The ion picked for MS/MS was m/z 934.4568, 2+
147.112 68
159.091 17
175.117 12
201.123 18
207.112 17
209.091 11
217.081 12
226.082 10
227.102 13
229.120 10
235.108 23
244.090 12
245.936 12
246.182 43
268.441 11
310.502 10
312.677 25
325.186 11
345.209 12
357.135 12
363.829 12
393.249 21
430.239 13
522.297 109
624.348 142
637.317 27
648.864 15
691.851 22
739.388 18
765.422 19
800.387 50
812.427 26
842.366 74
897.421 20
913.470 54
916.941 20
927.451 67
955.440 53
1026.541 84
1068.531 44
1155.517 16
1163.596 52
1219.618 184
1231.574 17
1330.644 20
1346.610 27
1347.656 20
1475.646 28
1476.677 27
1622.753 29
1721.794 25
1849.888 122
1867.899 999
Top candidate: SSSESLNHLLYDEFVK (confidence 0.99)
Mods: none
Elemental formula: C83H126N20O29
Calculated monoisotopic mass: 1866.9000 Da
Share of listed intensity explained: 67%
Species: Homo sapiens
Residues whose order the peaks leave open: S1-E4, S5-N7
Interpreted peaks: y_1 147.11; y_2 246.18; y_3 393.25; y_4 522.30; y_5 637.32; y_6 800.39; y_7 913.47; y_8 1026.54; y_9 1163.60; y_12^2 739.39; b_8 842.37; b_9 955.44; b_10 1068.53; b_11 1231.57; b_12 1346.61; b_13 1475.65; b_14 1622.75; b_15 1721.79; b_3-H2O 244.09; a_9 927.45; precursor 1867.90

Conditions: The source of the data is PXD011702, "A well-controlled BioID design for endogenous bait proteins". Source organism: Homo sapiens. Sample details: strain: HCT116; material: cells; treatment: doxorubicin and biotin; dose: doxorubicin 1 µM; biotin 50 µM; time: 24 h; medium: McCoy's 5A with dialyzed FBS; extract: streptavidin enrichment of biotinylated proteins. Proteins were cut into peptides with trypsin. The instrument in this experiment was Q Exactive. Fragments with a clear isotope pattern were recalculated as singly charged ions.